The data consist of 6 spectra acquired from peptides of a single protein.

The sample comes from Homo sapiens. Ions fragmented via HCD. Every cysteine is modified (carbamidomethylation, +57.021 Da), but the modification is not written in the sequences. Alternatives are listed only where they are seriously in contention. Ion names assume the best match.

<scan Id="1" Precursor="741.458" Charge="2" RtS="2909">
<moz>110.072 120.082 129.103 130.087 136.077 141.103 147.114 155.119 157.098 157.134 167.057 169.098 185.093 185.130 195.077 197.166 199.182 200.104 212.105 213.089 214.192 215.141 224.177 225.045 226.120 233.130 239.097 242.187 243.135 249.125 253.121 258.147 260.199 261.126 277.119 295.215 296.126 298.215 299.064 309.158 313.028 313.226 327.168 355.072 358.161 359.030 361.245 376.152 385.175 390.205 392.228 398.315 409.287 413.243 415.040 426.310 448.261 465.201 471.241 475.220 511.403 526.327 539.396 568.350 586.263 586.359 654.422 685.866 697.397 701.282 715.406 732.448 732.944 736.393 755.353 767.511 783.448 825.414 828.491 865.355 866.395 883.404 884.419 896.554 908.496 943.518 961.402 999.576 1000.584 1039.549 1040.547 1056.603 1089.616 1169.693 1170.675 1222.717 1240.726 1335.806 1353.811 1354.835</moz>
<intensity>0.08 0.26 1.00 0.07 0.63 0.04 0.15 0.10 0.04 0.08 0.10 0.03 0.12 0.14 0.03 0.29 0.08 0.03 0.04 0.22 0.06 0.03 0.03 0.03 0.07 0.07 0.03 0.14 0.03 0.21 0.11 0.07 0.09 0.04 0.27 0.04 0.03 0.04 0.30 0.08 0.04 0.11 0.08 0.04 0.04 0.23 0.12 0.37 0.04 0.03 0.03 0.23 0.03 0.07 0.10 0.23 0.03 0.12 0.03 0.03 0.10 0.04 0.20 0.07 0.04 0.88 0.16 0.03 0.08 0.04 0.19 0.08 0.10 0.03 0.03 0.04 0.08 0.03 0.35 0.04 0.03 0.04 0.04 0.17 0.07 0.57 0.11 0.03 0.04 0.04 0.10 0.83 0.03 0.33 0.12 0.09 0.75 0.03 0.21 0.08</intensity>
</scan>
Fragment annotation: 129.10 is y1-H2O | 130.09 is y1-NH3 | 147.11 is y1 | 157.13 is int. IA-CO | 185.13 is int. IA | 214.19 is a2 | 215.14 is int. TL | 224.18 is b2-H2O | 226.12 is int. PQ | 242.19 is b2 | 243.14 is int. IE | 260.20 is y2 | 295.22 is b3-H2O | 298.22 is int. IAI | 309.16 is int. PQT-H2O | 313.23 is b3 | 327.17 is int. PQT | 358.16 is int. DIE | 361.25 is y3 | 398.32 is a4 | 409.29 is b4-NH3 | 413.24 is int. AILD | 426.31 is b4 | 511.40 is a5 | 539.40 is b5 | 568.35 is y5-H2O | 586.36 is y5 | 654.42 is b6 | 697.40 is y6-H2O | 715.41 is y6 | 732.45 is prec-H2O++ | 732.94 is prec-NH3++ | 767.51 is b7 | 828.49 is y7 | 896.55 is b8 | 943.52 is y8 | 1056.60 is y9 | 1169.69 is y10 | 1222.72 is b11 | 1240.73 is y11 | 1335.81 is b12 | 1353.81 is y12
Putative IDs:
  KIAILDIEPQTLK 0.99

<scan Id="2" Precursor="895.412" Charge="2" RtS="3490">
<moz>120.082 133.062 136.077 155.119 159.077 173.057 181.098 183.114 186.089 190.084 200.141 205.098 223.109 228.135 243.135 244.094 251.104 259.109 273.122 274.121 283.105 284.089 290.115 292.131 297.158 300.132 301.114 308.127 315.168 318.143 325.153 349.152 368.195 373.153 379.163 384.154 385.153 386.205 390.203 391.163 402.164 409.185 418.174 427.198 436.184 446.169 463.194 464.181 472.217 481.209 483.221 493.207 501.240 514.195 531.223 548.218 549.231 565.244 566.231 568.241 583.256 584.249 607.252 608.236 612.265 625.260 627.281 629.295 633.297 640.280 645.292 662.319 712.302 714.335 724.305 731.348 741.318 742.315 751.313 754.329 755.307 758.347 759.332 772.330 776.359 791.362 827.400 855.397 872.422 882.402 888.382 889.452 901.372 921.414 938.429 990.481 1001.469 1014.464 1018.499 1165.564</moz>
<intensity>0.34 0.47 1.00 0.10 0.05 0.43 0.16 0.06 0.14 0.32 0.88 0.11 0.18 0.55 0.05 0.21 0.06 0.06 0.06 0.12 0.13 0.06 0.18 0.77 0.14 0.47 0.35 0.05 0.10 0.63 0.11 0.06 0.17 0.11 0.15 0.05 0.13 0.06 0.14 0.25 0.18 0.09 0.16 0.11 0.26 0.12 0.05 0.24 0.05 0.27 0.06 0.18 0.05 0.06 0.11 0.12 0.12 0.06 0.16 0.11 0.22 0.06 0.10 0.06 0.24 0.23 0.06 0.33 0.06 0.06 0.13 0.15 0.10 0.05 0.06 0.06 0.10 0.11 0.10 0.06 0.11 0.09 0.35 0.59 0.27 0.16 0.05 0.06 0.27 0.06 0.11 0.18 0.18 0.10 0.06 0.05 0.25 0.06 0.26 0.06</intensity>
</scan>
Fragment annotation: 120.08 is imm F | 133.06 is y1 | 136.08 is imm Y | 159.08 is int. SA | 173.06 is y2-NH3 | 186.09 is int. AN | 190.08 is y2 | 200.14 is a2 | 205.10 is int. FG | 223.11 is int. SY-CO | 228.14 is b2 | 243.14 is int. LE | 244.09 is int. NE | 251.10 is int. SY | 273.12 is int. SAN | 290.12 is int. GSY-H2O | 292.13 is int. YQ | 297.16 is b3-H2O | 300.13 is y3-H2O | 301.11 is y3-NH3 | 308.13 is int. GSY | 315.17 is b3 | 318.14 is y3 | 349.15 is int. YQG | 368.20 is b4-H2O | 373.15 is int. NEF-H2O | 379.16 is int. SYQ | 386.21 is b4 | 390.20 is int. EFL | 391.16 is int. NEF | 402.16 is int. SANE | 436.18 is int. GSYQ | 463.19 is y4-H2O | 464.18 is y4-NH3 | 481.21 is y4 | 483.22 is b5-NH3 | 568.24 is y5 | 607.25 is y6-H2O | 608.24 is y6-NH3 | 612.27 is b6-NH3 | 625.26 is y6 | 629.30 is b6 | 754.33 is y7-H2O | 755.31 is y7-NH3 | 758.35 is b7-H2O | 759.33 is b7-NH3 | 772.33 is y7 | 776.36 is b7 | 872.42 is b8-NH3 | 889.45 is b8 | 901.37 is y8 | 1001.47 is b9-NH3 | 1014.46 is y9 | 1018.50 is b9 | 1165.56 is b10
Putative IDs:
  NISANEFLEFGSYQGN 0.99

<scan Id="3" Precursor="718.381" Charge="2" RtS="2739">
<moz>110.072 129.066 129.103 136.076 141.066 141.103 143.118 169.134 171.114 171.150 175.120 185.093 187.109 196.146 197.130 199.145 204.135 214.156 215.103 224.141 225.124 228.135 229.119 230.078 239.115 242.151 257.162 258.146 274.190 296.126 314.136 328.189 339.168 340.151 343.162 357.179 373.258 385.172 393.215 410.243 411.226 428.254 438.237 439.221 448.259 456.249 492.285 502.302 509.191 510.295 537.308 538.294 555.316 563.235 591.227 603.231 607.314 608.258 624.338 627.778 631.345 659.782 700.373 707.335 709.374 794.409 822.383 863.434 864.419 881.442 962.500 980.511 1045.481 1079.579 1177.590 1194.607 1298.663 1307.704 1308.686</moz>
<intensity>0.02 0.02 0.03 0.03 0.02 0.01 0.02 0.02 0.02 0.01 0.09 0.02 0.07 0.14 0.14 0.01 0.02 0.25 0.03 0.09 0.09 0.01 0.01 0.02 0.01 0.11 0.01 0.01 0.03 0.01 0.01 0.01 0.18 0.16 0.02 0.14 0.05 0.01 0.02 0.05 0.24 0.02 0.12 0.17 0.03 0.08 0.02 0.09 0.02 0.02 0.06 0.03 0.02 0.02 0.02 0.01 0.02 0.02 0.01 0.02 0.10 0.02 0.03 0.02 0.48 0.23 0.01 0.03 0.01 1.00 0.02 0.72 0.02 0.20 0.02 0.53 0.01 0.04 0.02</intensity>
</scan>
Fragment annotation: 136.08 is imm Y | 171.15 is int. VV-CO | 175.12 is y1 | 187.11 is int. VS | 199.15 is int. VV | 214.16 is a2 | 215.10 is int. DV | 224.14 is b2-H2O | 225.12 is b2-NH3 | 229.12 is int. LD | 242.15 is b2 | 257.16 is y2-NH3 | 274.19 is y2 | 328.19 is int. LDV | 339.17 is b3-H2O | 340.15 is b3-NH3 | 357.18 is b3 | 373.26 is y3 | 428.25 is a4 | 438.24 is b4-H2O | 439.22 is b4-NH3 | 456.25 is b4 | 502.30 is y4 | 509.19 is int. SYEE | 537.31 is b5-H2O | 538.29 is b5-NH3 | 555.32 is b5 | 624.34 is b6-H2O | 631.35 is y5 | 709.37 is prec-H2O++ | 794.41 is y6 | 863.43 is y7-H2O | 864.42 is y7-NH3 | 881.44 is y7 | 962.50 is y8-H2O | 980.51 is y8 | 1045.48 is b9-H2O | 1079.58 is y9 | 1177.59 is y10-NH3 | 1194.61 is y10
Putative IDs:
  QLDVVSYEEVVR 0.99

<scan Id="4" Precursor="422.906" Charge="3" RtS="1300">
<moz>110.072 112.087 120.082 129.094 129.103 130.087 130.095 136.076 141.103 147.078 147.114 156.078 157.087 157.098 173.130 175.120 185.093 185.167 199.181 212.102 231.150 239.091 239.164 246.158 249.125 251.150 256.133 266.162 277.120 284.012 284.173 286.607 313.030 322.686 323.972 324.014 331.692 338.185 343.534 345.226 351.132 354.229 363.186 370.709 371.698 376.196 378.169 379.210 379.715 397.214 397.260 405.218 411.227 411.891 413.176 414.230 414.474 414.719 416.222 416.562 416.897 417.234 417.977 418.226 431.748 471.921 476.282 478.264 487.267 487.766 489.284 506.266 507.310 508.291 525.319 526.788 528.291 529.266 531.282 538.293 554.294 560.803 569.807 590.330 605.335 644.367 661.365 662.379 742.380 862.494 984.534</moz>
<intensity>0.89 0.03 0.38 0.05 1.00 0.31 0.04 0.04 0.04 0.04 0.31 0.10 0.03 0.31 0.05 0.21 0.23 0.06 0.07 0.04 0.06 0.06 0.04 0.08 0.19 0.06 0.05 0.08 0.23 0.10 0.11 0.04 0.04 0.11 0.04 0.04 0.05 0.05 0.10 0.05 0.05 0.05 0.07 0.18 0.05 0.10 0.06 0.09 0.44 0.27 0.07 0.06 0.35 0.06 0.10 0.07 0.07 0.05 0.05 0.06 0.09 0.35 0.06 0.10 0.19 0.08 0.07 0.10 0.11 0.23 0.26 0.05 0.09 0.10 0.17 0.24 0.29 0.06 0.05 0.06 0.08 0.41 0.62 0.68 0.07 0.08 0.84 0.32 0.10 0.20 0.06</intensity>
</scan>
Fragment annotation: 110.07 is imm H | 120.08 is imm F | 129.10 is y1-H2O | 130.09 is y1-NH3 | 147.11 is y1 | 266.16 is y2-H2O | 284.17 is y2 | 331.69 is y5++ | 338.19 is int. TVH | 363.19 is b6-NH3++ | 371.70 is b6++ | 378.17 is int. FET | 379.21 is int. HQI | 397.26 is y3 | 405.22 is b3 | 416.90 is prec-H2O+++ | 417.23 is prec-NH3+++ | 431.75 is y7++ | 487.27 is y8-H2O++ | 487.77 is y8-NH3++ | 506.27 is b4 | 507.31 is y4-H2O | 508.29 is y4-NH3 | 525.32 is y4 | 560.80 is b9++ | 569.81 is y9++ | 605.34 is b5 | 662.38 is y5 | 862.49 is y7
Putative IDs:
  KFETVHQIHK 0.99

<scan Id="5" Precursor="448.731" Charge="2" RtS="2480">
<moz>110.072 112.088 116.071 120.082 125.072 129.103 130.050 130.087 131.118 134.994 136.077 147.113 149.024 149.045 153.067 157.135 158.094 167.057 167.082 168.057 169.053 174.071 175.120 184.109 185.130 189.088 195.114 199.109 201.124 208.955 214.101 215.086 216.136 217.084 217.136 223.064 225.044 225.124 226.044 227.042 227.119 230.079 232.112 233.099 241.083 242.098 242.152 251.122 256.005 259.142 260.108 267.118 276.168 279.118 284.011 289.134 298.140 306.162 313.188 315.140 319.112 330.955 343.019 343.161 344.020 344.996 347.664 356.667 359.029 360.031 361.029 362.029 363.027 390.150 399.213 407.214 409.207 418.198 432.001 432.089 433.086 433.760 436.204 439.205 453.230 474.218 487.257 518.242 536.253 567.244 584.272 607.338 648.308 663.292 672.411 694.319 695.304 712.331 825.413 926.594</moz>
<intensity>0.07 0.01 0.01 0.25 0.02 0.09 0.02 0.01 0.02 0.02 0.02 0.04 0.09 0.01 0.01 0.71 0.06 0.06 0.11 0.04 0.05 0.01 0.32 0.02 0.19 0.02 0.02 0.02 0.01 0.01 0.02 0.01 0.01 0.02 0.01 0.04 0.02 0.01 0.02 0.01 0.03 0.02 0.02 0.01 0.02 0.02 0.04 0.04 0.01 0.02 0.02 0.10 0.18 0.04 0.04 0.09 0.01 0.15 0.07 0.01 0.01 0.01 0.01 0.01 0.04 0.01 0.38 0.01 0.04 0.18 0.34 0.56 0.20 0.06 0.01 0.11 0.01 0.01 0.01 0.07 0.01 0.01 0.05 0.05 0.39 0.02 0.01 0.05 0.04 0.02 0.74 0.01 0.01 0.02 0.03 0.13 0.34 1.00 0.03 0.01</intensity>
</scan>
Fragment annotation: 112.09 is imm R-NH3 | 120.08 is imm F | 157.14 is a2 | 158.09 is y1-NH3 | 175.12 is y1 | 185.13 is b2 | 232.11 is int. QM-CO | 242.15 is int. LQ | 251.12 is int. MF-CO | 260.11 is int. QM | 279.12 is int. MF | 289.13 is y2-NH3 | 306.16 is y2 | 313.19 is b3 | 356.67 is y5++ | 436.20 is y3-NH3 | 453.23 is y3 | 567.24 is y4-NH3 | 584.27 is y4 | 695.30 is y5-NH3 | 712.33 is y5 | 825.41 is y6
Putative IDs:
  ALQMFMR 0.99

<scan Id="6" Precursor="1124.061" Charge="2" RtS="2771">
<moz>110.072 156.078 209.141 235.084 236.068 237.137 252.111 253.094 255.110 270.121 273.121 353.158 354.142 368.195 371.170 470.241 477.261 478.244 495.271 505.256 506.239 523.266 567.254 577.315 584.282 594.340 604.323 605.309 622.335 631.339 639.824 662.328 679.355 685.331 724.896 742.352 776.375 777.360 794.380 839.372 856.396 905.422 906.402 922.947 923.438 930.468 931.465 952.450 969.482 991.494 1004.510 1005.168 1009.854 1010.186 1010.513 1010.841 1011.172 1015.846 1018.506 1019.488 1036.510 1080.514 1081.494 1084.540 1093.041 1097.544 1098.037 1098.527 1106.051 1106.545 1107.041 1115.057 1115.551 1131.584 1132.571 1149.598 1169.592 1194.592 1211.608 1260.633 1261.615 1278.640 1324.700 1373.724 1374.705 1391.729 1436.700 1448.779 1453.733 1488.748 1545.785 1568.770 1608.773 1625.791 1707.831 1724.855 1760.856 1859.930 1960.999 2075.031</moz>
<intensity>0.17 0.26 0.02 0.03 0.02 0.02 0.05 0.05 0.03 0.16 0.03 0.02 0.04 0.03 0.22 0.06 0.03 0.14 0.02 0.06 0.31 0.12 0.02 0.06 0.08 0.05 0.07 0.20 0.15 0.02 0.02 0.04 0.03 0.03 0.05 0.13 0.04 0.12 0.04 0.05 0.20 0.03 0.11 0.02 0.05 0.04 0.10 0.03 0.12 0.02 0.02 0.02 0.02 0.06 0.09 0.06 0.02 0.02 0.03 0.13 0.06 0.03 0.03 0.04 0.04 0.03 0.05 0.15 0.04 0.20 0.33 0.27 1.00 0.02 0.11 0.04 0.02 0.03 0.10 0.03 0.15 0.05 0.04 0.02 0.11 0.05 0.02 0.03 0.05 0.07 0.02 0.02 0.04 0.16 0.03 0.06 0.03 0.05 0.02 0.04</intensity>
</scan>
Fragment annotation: 110.07 is imm H | 156.08 is y1 | 209.14 is int. HV-CO | 237.14 is int. HV | 252.11 is y2-H2O | 253.09 is y2-NH3 | 255.11 is b3-H2O | 270.12 is y2 | 273.12 is b3 | 353.16 is y3-H2O | 354.14 is y3-NH3 | 368.20 is b4-H2O | 371.17 is y3 | 470.24 is y4 | 495.27 is a5 | 505.26 is b5-H2O | 506.24 is b5-NH3 | 523.27 is b5 | 567.25 is y5-NH3 | 584.28 is y5 | 594.34 is a6 | 604.32 is b6-H2O | 605.31 is b6-NH3 | 622.34 is b6 | 639.82 is b12++ | 662.33 is b7-NH3 | 679.36 is b7 | 685.33 is y6 | 742.35 is y7 | 776.38 is b8-H2O | 777.36 is b8-NH3 | 794.38 is b8 | 839.37 is y8-NH3 | 856.40 is y8 | 905.42 is b9-H2O | 906.40 is b9-NH3 | 922.95 is y17-NH3++ | 930.47 is b18-NH3++ | 931.47 is y17++ | 952.45 is y9-NH3 | 969.48 is y9 | 1018.51 is b10-H2O | 1019.49 is b10-NH3 | 1036.51 is b10 | 1080.51 is y10-H2O | 1081.49 is y10-NH3 | 1098.53 is y10 | 1115.06 is prec-H2O++ | 1115.55 is prec-NH3++ | 1131.58 is b11-H2O | 1132.57 is b11-NH3 | 1149.60 is b11 | 1194.59 is y11-NH3 | 1211.61 is y11 | 1260.63 is b12-H2O | 1261.62 is b12-NH3 | 1278.64 is b12 | 1324.70 is y12 | 1373.72 is b13-H2O | 1374.71 is b13-NH3 | 1391.73 is b13 | 1436.70 is y13-NH3 | 1453.73 is y13 | 1488.75 is b14-NH3 | 1568.77 is y14 | 1608.77 is y15-NH3 | 1625.79 is y15 | 1707.83 is y16-NH3 | 1724.86 is y16 | 1760.86 is b17-NH3 | 1859.93 is b18-NH3 | 2075.03 is b20-NH3
Putative IDs:
  QGSLHVGDEILEINGTNVTNH 0.99

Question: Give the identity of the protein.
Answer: 55 kDa erythrocyte membrane protein (MPP1, Q00013).

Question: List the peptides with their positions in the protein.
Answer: QGSLHVGDEILEINGTNVTNH (108-128), ALQMFMR (158-164), QLDVVSYEEVVR (265-276), NISANEFLEFGSYQGN (342-357), KFETVHQIHK (362-371), KIAILDIEPQTLK (374-386).

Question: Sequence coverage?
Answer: 79/466 residues (17%).